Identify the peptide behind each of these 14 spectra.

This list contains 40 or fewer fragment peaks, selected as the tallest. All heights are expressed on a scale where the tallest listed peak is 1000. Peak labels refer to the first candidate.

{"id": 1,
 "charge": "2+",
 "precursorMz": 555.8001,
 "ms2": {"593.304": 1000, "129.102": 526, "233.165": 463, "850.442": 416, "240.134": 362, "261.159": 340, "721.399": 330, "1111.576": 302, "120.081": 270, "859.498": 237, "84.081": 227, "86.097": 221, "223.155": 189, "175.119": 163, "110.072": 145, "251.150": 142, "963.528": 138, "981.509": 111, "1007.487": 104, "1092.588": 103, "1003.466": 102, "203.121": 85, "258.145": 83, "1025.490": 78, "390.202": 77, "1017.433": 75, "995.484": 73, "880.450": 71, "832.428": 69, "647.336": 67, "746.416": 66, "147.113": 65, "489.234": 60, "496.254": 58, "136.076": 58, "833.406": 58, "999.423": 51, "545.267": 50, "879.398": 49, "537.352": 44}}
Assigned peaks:
m/z 175.119: y1
m/z 496.254: y4
m/z 593.304: y5
m/z 721.399: y6
m/z 850.442: y7
m/z 963.528: y8
m/z 261.159: b2
m/z 390.202: b3
m/z 832.428: y7-H2O
m/z 233.165: a2
m/z 240.134: int(EK-H2O)
m/z 258.145: int(EK)
m/z 84.081: imm(K-NH3)
m/z 86.097: imm(L/I)
m/z 120.081: imm(F)
m/z 136.076: imm(Y)
Possible sequences:
  FLEKPYTGR | 99%
Modified residues: none | Precursor error: -1.2 ppm | Share of listed intensity explained: 60%

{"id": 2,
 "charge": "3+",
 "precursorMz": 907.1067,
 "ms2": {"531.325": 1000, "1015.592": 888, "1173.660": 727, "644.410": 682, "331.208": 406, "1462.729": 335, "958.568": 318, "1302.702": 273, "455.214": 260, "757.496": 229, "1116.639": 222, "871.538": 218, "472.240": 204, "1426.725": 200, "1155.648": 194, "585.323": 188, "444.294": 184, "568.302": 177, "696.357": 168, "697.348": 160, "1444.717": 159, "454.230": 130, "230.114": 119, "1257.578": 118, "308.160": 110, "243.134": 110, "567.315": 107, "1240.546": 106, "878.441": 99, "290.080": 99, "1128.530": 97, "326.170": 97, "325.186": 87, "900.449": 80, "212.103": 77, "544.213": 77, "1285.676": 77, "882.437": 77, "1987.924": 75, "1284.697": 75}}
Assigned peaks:
m/z 331.208: y3
m/z 444.294: y4
m/z 531.325: y5
m/z 644.410: y6
m/z 757.496: y7
m/z 871.538: y8
m/z 958.568: y9
m/z 1015.592: y10
m/z 1116.639: y11
m/z 1173.660: y12
m/z 1302.702: y13
m/z 1462.729: y14
m/z 230.114: b2
m/z 472.240: b4
m/z 585.323: b5
m/z 900.449: b7
m/z 1128.530: b9
m/z 1257.578: b10
m/z 1155.648: y12-H2O
m/z 1284.697: y13-H2O
m/z 1285.676: y13-NH3
m/z 1444.717: y14-H2O
m/z 1987.924: y18-H2O
m/z 212.103: b2-H2O
m/z 325.186: b3-H2O
m/z 326.170: b3-NH3
m/z 454.230: b4-H2O
m/z 455.214: b4-NH3
m/z 567.315: b5-H2O
m/z 568.302: b5-NH3
m/z 696.357: b6-H2O
m/z 697.348: b6-NH3
m/z 882.437: b7-H2O
m/z 1240.546: b10-NH3
m/z 243.134: int(IE)
m/z 290.080: int(EC[Carbamidomethyl])
m/z 544.213: int(EWNN)
Possible sequences:
  QTIELEWNNEC[Carbamidomethyl]EGTGSNLISLGVR | 99%
Modified residues: carbamidomethylation on C11 | Precursor error: +2.3 ppm | Share of listed intensity explained: 95%

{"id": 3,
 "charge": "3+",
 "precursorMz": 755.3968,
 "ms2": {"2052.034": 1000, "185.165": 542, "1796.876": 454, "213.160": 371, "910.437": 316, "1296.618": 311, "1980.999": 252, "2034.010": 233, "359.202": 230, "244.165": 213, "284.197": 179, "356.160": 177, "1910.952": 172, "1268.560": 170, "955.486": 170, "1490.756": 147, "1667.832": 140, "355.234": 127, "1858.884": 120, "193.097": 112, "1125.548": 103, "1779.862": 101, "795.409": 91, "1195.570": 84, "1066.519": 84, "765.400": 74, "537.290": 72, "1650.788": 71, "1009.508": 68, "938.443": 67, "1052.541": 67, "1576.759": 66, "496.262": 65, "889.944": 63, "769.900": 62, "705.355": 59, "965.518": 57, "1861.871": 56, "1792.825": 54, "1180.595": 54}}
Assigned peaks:
m/z 1052.541: y9
m/z 769.900: y13^2
m/z 1667.832: y14
m/z 1796.876: y15
m/z 955.486: y16^2
m/z 1980.999: y17
m/z 2052.034: y18
m/z 213.160: b2
m/z 284.197: b3
m/z 355.234: b4
m/z 1779.862: y15-NH3
m/z 889.944: y15-H2O^2
m/z 2034.010: y18-H2O
m/z 185.165: a2
Possible sequences:
  LVAAIEETEKQNAEVNHQLK | 90%
Modified residues: none | Precursor error: -5.4 ppm | Share of listed intensity explained: 55%

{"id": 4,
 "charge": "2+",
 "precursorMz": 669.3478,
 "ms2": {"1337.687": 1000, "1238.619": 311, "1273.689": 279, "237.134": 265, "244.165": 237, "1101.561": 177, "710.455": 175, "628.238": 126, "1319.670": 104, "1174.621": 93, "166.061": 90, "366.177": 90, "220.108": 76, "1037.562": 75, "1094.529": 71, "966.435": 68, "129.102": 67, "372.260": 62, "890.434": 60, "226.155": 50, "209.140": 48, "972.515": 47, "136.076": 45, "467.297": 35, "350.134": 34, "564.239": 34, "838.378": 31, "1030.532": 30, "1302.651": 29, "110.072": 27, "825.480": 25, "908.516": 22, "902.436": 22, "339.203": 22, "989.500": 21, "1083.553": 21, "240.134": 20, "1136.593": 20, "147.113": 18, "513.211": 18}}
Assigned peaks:
m/z 147.113: y1
m/z 244.165: y2
m/z 372.260: y3
m/z 710.455: y6
m/z 825.480: y7
m/z 972.515: y8
m/z 1101.561: y9
m/z 1238.619: y10
m/z 237.134: b2
m/z 366.177: b3
m/z 513.211: b4
m/z 628.238: b5
m/z 838.378: b7
m/z 966.435: b8
m/z 1094.529: b9
m/z 129.102: y1-H2O
m/z 226.155: y2-H2O
m/z 908.516: y8-CH4SO
m/z 1037.562: y9-CH4SO
m/z 1083.553: y9-H2O
m/z 1174.621: y10-CH4SO
m/z 564.239: b5-CH4SO
m/z 902.436: b8-CH4SO
m/z 1030.532: b9-CH4SO
m/z 209.140: a2
m/z 1337.687: precursor
m/z 339.203: int(PLQ)
m/z 467.297: int(PLQK)
m/z 110.072: imm(H)
Possible sequences:
  VHEM[Oxidation]DPLQKPK | 99%
Modified residues: oxidation on M4 | Precursor error: +0.1 ppm | Share of listed intensity explained: 81%

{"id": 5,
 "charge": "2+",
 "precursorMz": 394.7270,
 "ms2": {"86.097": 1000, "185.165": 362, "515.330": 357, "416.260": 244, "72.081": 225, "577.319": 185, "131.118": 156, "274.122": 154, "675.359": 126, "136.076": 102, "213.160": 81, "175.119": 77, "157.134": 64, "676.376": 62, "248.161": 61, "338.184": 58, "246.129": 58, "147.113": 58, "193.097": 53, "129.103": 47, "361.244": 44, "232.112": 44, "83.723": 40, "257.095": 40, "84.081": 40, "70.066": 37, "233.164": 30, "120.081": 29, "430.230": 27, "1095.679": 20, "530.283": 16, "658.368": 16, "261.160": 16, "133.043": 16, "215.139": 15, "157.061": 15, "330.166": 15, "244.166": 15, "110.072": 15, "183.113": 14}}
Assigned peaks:
m/z 175.119: y1
m/z 416.260: y4
m/z 515.330: y5
m/z 675.359: y6
m/z 338.184: y6^2
m/z 274.122: b2
m/z 246.129: a2
m/z 72.081: imm(V)
m/z 86.097: imm(L/I)
m/z 133.043: imm(C(cam))
Possible sequences:
  IC[Carbamidomethyl]VGIAR | 95%
Modified residues: carbamidomethylation on C2 | Precursor error: +2.5 ppm | Share of listed intensity explained: 57%

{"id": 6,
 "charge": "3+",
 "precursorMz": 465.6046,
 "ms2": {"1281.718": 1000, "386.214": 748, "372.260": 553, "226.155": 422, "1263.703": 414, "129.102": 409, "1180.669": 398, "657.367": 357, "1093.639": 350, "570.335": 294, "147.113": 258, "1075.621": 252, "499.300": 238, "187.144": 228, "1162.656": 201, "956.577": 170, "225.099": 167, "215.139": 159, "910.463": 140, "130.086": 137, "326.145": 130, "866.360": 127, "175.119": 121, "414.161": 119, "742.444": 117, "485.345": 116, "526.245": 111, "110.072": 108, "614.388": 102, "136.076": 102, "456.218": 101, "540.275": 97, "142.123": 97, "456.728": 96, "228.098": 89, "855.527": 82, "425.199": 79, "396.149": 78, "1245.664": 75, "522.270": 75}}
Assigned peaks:
m/z 147.113: y1
m/z 372.260: y3
m/z 485.345: y4
m/z 614.388: y5
m/z 742.444: y6
m/z 855.527: y7
m/z 956.577: y8
m/z 1093.639: y9
m/z 1180.669: y10
m/z 1281.718: y11
m/z 215.139: b2
m/z 540.275: b5
m/z 910.463: b8
m/z 129.102: y1-H2O
m/z 130.086: y1-NH3
m/z 1075.621: y9-H2O
m/z 1162.656: y10-H2O
m/z 1263.703: y11-H2O
m/z 522.270: b5-H2O
m/z 187.144: a2
m/z 225.099: int(SH)
m/z 226.155: int(PK)
m/z 326.145: int(TSH)
m/z 110.072: imm(H)
Possible sequences:
  ITSHTLQELPKK | 99%
Modified residues: none | Precursor error: -0.7 ppm | Share of listed intensity explained: 68%

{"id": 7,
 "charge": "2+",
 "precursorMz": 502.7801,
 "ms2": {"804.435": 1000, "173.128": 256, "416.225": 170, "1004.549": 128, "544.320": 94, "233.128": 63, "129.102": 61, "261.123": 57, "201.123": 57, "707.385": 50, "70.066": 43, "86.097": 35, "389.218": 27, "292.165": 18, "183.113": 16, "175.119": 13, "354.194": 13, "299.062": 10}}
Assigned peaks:
m/z 175.119: y1
m/z 416.225: y4
m/z 544.320: y5
m/z 707.385: y6
m/z 354.194: y6^2
m/z 804.435: y7
m/z 201.123: b2
m/z 183.113: b2-H2O
m/z 173.128: a2
m/z 1004.549: precursor
m/z 233.128: int(PY-CO)
m/z 261.123: int(PY)
m/z 292.165: int(YK)
m/z 389.218: int(PYK)
m/z 70.066: imm(P)
m/z 86.097: imm(L/I)
Possible sequences:
  SIPYKPGSR | 99%
Modified residues: none | Precursor error: +0.6 ppm | Share of listed intensity explained: 97%

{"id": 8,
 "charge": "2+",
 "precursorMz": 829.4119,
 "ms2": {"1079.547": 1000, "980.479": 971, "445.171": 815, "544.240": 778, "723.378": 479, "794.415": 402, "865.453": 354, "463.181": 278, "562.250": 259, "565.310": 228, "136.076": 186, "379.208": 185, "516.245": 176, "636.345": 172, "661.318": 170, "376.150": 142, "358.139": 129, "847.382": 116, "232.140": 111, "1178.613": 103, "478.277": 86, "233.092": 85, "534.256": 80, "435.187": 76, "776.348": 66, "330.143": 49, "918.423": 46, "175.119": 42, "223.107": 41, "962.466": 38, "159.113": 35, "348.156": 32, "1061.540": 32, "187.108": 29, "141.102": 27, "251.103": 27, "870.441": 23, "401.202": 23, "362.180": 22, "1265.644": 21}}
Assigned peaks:
m/z 175.119: y1
m/z 232.140: y2
m/z 379.208: y3
m/z 478.277: y4
m/z 565.310: y5
m/z 636.345: y6
m/z 723.378: y7
m/z 794.415: y8
m/z 865.453: y9
m/z 980.479: y10
m/z 1079.547: y11
m/z 1178.613: y12
m/z 1265.644: y13
m/z 362.180: y3-NH3
m/z 962.466: y10-H2O
m/z 1061.540: y11-H2O
m/z 376.150: b3-NH3
m/z 463.181: b4-NH3
m/z 562.250: b5-NH3
m/z 661.318: b6-NH3
m/z 776.348: b7-NH3
m/z 847.382: b8-NH3
m/z 918.423: b9-NH3
m/z 159.113: int(SV-CO)
m/z 187.108: int(SV)
m/z 223.107: int(YS-CO)
m/z 233.092: int(YS-H2O)
m/z 251.103: int(YS)
m/z 401.202: int(SVVD)
m/z 136.076: imm(Y)
Possible sequences:
  QTYSVVDAASASVFGR | 99%
Modified residues: none | Precursor error: -0.9 ppm | Share of listed intensity explained: 72%

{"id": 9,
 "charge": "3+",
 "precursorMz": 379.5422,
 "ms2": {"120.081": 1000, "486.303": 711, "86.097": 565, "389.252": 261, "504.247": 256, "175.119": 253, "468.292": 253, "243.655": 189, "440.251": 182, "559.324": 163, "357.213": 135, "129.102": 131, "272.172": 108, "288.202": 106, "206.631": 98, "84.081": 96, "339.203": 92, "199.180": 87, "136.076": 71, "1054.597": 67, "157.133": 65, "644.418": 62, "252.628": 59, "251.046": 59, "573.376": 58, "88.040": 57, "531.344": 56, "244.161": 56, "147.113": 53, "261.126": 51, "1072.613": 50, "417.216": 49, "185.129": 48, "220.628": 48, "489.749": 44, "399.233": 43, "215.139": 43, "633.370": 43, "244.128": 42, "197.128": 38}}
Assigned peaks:
m/z 175.119: y1
m/z 288.202: y2
m/z 389.252: y3
m/z 486.303: y4
m/z 243.655: y4^2
m/z 633.370: y5
m/z 244.128: b2
m/z 357.213: b3
m/z 504.247: b4
m/z 252.628: b4^2
m/z 468.292: y4-H2O
m/z 339.203: b3-H2O
m/z 440.251: b4-CH4SO
m/z 88.040: a1
m/z 197.128: int(TL-H2O)
m/z 215.139: int(TL)
m/z 261.126: int(LM[Oxidation])
m/z 84.081: imm(K-NH3)
m/z 86.097: imm(L/I)
m/z 120.081: imm(F)
Possible sequences:
  DKLM[Oxidation]FPTLR | 99%
Modified residues: oxidation on M4 | Precursor error: -1.0 ppm | Share of listed intensity explained: 76%

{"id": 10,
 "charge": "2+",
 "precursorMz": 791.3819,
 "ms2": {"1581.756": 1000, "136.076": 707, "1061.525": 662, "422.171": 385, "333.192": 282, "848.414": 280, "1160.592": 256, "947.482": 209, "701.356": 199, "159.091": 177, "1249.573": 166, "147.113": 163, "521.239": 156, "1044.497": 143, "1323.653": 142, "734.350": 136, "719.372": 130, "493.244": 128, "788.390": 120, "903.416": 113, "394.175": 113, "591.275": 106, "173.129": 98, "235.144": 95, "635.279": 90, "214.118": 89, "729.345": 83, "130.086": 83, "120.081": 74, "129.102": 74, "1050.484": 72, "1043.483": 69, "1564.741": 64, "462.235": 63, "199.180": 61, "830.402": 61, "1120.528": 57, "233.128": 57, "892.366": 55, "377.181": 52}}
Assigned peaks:
m/z 147.113: y1
m/z 333.192: y2
m/z 462.235: y3
m/z 591.275: y4
m/z 719.372: y5
m/z 848.414: y6
m/z 947.482: y7
m/z 1061.525: y8
m/z 1160.592: y9
m/z 1323.653: y10
m/z 422.171: b3
m/z 521.239: b4
m/z 635.279: b5
m/z 734.350: b6
m/z 1120.528: b9
m/z 1249.573: b10
m/z 129.102: y1-H2O
m/z 130.086: y1-NH3
m/z 701.356: y5-H2O
m/z 830.402: y6-H2O
m/z 1044.497: y8-NH3
m/z 394.175: a3
m/z 493.244: a4
m/z 1581.756: precursor
m/z 214.118: int(VN)
m/z 377.181: int(YVN)
m/z 120.081: imm(F)
m/z 136.076: imm(Y)
m/z 159.091: imm(W)
Possible sequences:
  [Gln->pyro-Glu]-QFYVNVEKEEWK | 99%
Modified residues: cyclisation to pyroglutamate on the N-terminus | Precursor error: -1.2 ppm | Share of listed intensity explained: 87%

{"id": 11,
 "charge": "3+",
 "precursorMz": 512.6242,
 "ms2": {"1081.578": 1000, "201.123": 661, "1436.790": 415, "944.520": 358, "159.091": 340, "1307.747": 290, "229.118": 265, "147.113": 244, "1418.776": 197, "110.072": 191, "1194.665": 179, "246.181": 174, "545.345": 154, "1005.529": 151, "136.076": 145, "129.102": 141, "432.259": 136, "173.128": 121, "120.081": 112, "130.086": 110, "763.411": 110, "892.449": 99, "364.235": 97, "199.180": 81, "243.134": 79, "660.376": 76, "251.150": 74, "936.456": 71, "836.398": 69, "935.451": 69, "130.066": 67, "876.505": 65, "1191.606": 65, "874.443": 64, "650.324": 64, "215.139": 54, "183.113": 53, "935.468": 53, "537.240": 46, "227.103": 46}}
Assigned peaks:
m/z 147.113: y1
m/z 246.181: y2
m/z 432.259: y3
m/z 545.345: y4
m/z 660.376: y5
m/z 944.520: y8
m/z 1081.578: y9
m/z 1194.665: y10
m/z 1307.747: y11
m/z 1436.790: y12
m/z 229.118: b2
m/z 763.411: b7
m/z 129.102: y1-H2O
m/z 130.086: y1-NH3
m/z 1418.776: y12-H2O
m/z 201.123: a2
m/z 215.139: int(EL-CO)
m/z 243.134: int(EL)
m/z 251.150: int(LH)
m/z 364.235: int(LLH)
m/z 110.072: imm(H)
m/z 159.091: imm(W)
Possible sequences:
  VELLHGNLDIWVK | 99%
Modified residues: none | Precursor error: +0.0 ppm | Share of listed intensity explained: 79%

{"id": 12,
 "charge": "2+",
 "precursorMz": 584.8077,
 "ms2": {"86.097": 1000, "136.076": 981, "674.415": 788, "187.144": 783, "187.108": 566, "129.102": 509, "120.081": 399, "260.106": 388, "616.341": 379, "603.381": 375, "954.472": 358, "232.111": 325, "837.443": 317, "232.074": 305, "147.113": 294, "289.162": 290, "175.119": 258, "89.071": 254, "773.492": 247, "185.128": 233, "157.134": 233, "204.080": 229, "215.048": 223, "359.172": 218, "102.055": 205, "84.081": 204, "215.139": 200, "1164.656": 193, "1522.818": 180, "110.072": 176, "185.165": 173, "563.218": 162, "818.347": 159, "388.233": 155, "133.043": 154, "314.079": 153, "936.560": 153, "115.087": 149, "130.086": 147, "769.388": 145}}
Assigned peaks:
m/z 147.113: y1
m/z 769.388: y6
m/z 954.472: y8
m/z 215.139: b2
m/z 129.102: y1-H2O
m/z 130.086: y1-NH3
m/z 187.144: a2
m/z 84.081: imm(K-NH3)
m/z 86.097: imm(L/I)
m/z 133.043: imm(C(cam))
m/z 136.076: imm(Y)
Possible sequences:
  TLNAYSVLC[Carbamidomethyl]K | 90%
Modified residues: carbamidomethylation on C9 | Precursor error: +4.3 ppm | Share of listed intensity explained: 38%

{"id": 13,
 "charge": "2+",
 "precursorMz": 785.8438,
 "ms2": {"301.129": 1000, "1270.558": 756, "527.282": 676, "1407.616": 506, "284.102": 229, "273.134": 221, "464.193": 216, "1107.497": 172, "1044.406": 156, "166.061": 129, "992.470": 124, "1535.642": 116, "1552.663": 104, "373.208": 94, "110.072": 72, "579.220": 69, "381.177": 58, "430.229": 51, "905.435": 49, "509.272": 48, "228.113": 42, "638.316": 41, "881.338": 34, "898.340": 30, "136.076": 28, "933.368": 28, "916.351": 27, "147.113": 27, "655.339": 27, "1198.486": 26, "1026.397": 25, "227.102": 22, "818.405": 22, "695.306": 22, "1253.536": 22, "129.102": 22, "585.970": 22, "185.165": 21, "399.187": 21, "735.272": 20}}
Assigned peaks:
m/z 147.113: y1
m/z 373.208: y3
m/z 430.229: y4
m/z 527.282: y5
m/z 655.339: y6
m/z 818.405: y7
m/z 905.435: y8
m/z 992.470: y9
m/z 1107.497: y10
m/z 1270.558: y11
m/z 1407.616: y12
m/z 301.129: b2
m/z 464.193: b3
m/z 579.220: b4
m/z 916.351: b7
m/z 1044.406: b8
m/z 1198.486: b10
m/z 129.102: y1-H2O
m/z 509.272: y5-H2O
m/z 638.316: y6-NH3
m/z 1253.536: y11-NH3
m/z 695.306: y12-H2O^2
m/z 735.272: b6-H2O
m/z 898.340: b7-H2O
m/z 1026.397: b8-H2O
m/z 273.134: a2
m/z 227.102: int(PE)
m/z 381.177: int(PGPE)
m/z 110.072: imm(H)
m/z 136.076: imm(Y)
Possible sequences:
  YHYDSSYQPGPEK | 99%
Modified residues: none | Precursor error: -0.3 ppm | Share of listed intensity explained: 86%

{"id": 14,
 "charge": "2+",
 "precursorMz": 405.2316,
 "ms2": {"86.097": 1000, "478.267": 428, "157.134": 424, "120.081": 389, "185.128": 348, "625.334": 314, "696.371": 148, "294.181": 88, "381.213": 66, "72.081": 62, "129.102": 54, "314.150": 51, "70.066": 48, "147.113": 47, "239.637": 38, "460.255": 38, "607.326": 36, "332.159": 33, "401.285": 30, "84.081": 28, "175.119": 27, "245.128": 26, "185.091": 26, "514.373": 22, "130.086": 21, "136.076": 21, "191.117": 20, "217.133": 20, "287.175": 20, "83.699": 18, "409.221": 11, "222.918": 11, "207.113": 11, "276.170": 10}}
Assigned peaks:
m/z 147.113: y1
m/z 294.181: y2
m/z 381.213: y3
m/z 478.267: y4
m/z 239.637: y4^2
m/z 625.334: y5
m/z 696.371: y6
m/z 185.128: b2
m/z 129.102: y1-H2O
m/z 130.086: y1-NH3
m/z 276.170: y2-H2O
m/z 460.255: y4-H2O
m/z 607.326: y5-H2O
m/z 157.134: a2
m/z 185.091: int(PS)
m/z 217.133: int(FP-CO)
m/z 245.128: int(FP)
m/z 314.150: int(FPS-H2O)
m/z 332.159: int(FPS)
m/z 70.066: imm(P)
m/z 84.081: imm(K-NH3)
m/z 86.097: imm(L/I)
m/z 120.081: imm(F)
Possible sequences:
  LAFPSFK | 99%
Modified residues: none | Precursor error: +0.4 ppm | Share of listed intensity explained: 94%

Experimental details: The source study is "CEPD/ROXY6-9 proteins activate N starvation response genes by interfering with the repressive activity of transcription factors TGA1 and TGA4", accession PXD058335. Origin (species): Arabidopsis thaliana. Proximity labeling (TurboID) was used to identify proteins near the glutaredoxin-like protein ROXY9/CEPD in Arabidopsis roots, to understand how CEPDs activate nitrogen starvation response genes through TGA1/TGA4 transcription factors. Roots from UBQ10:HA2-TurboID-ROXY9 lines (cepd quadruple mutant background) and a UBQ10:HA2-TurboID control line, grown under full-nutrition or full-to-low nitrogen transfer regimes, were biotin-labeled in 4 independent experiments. Protease: trypsin. Acquired on Q Exactive HF. Fragment peaks have been charge-reduced to 1+ wherever their charge could be determined.